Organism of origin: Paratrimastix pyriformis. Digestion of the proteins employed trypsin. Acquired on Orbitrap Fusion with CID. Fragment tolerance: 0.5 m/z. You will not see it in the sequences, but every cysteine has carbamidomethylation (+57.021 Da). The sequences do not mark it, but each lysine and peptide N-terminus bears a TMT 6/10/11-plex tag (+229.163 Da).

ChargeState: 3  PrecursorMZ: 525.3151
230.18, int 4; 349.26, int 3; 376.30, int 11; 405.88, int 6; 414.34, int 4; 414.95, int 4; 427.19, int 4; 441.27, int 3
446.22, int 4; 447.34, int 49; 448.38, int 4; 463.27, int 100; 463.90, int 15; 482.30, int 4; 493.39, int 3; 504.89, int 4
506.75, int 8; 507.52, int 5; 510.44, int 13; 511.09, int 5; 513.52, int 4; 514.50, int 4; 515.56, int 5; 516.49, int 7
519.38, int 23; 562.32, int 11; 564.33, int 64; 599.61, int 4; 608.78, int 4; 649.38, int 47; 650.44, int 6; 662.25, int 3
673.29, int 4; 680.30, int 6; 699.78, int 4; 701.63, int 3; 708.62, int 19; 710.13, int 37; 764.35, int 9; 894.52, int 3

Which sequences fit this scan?
RLPTIDSDAK
Estimated confidence: 99%

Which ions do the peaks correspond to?
ion	m/z
y1 +K	376.30
y2 +A	447.34
y3 +D	562.32
y4 +S	649.38
y5 +D	764.35
b4^2	349.26
b5^2 +I	405.88
b6^2 +D	463.27
b7^2 +S	506.75
b8^2 +D	564.33
b2-NH3	482.30
parent-H2O^3	519.38
y2 13C	448.38
y4 13C	650.44

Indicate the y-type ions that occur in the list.
y1, y2, y3, y4 and y5.

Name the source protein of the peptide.
Poly [ADP-ribose] polymerase (PAPYR_5894, A0ABQ8UHS5), residues 277 to 286.

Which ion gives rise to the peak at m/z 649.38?
m/z: 649.38 | Ion: y4 | Description: the last 4 residues (SDAK), charge 1+

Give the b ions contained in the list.
b4, b5, b6, b7 and b8.